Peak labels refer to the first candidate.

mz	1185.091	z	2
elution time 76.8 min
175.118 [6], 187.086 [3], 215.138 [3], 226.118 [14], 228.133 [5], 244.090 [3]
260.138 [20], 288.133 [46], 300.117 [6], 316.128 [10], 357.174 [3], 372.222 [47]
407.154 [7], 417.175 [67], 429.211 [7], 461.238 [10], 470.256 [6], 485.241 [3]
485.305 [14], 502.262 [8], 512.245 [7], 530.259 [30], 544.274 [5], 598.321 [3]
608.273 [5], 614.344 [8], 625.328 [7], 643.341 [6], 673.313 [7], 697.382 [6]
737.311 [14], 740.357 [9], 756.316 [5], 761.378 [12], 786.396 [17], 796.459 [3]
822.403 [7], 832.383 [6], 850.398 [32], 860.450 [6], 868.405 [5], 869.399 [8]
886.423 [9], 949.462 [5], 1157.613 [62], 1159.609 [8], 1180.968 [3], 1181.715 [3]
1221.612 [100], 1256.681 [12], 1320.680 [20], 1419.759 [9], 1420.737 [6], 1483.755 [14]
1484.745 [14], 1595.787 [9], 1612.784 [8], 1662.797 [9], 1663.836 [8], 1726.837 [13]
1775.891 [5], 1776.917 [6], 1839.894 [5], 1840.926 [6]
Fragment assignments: 372.222 y3, 485.305 y4, 614.344 y5, 761.378 y6, 860.450 y7, 1221.612 y10, 1320.680 y11, 1483.755 y12, 1612.784 y13, 1726.837 y14, 1839.894 y15, 288.133 b2, 417.175 b3, 530.259 b4, 643.341 b5, 886.423 b7, 697.382 y6-CH4SO, 1157.613 y10-CH4SO, 1256.681 y11-CH4SO, 512.245 b4-H2O, 625.328 b5-H2O, 740.357 b6-NH3, 869.399 b7-NH3, 260.138 a2, 502.262 a4, 226.118 PQ internal, 228.133 LN internal, 244.090 NE internal, 316.128 WE internal, 357.174 LNE internal, 407.154 NEY internal, 429.211 WEI internal, 461.238 YVPT internal, 470.256 EILN internal, 608.273 PTYVM(+15.99) internal, 737.311 PTYVM(+15.99)E internal
Possible identities:
1) TWEILNEYVPTYVM(+15.99)ELPQK - 99%
Modified residues: oxidation on M14
Formula: C110H165N23O33S
Theoretical neutral mass: 2368.1661 Da
Explained intensity: 76%
Bond coverage: 13 of 18
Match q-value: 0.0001
Precursor neutral mass: 2368.167 Da

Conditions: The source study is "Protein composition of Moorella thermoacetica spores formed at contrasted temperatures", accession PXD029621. The sample material stems from Moorella thermoacetica ATCC 39073. Spores lysed by bead beating, proteins given a short SDS-PAGE migration and in-gel trypsin digestion; nanoLC C18 75-min gradient on a Q Exactive Plus, data-dependent HCD, label-free spectral counting. Sample conditions: strain: ATCC 39073; material: spores; treatment: sporulation at 55 °C; medium: meat liver agar; extract: total spore protein extract. The enzyme used for digestion was trypsin. The fragmentation method was HCD, and the measurements were made on Exactive Plus.